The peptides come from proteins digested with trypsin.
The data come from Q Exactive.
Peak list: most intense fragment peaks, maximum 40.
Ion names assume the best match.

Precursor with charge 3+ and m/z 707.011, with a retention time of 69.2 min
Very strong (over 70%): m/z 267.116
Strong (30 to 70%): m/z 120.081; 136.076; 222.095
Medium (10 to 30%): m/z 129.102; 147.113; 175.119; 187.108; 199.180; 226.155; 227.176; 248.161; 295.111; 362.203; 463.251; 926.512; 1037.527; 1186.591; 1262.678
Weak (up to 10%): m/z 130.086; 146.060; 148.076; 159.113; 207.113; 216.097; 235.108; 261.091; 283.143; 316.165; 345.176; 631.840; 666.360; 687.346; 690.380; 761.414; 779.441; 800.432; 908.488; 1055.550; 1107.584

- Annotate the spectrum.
  120.081 is F immonium, 129.102 is y1-H2O, 130.086 is y1-NH3, 136.076 is Y immonium, 147.113 is y1, 159.113 is int SV-CO, 187.108 is int SV, 207.113 is int FS-CO, 216.097 is int TN, 226.155 is int PK, 235.108 is int FS, 248.161 is y2, 267.116 is a2, 295.111 is b2, 345.176 is y3-NH3, 362.203 is y3, 463.251 is y4, 631.840 is y11++, 687.346 is int PKEFAN, 690.380 is y6, 761.414 is y7, 908.488 is y8, 1037.527 is y9, 1262.678 is y11

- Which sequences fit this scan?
  MYFSVDNPKEFANITNTK
Match confidence: 99%
Other possibilities: none in contention